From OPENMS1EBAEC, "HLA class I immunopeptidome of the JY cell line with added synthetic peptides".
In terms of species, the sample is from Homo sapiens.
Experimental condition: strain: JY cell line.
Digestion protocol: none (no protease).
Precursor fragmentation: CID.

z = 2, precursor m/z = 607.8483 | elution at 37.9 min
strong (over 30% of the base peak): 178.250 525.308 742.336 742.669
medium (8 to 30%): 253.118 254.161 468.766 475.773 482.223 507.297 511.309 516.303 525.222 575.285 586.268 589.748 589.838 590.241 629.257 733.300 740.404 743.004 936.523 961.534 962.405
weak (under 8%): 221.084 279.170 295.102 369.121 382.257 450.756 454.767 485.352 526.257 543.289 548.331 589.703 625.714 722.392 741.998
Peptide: RPKPSSSPVIF
Assignment confidence: very strong
Modified residues: none
Molecular formula: C56H91N15O15
Calculated mass: 1213.6819 Da
Intensity explained: 31%
Backbone bonds with an ion: 5 of 10
Source protein: Poly(rC)-binding protein 2 (PCBP2, Q15366)
Observed mass: 1213.682 Da
Stretches of unproven order: R1-P2, P4-S7, P8-V9
Labelled peaks: 279.170: y2+; 961.534: y9+; 254.161: b2+; 382.257: b3+; 740.404: b7+; 936.523: b9+; 468.766: b9++; 525.308: b10++; 548.331: b5-H2O+; 722.392: b7-H2O+; 516.303: b10-H2O++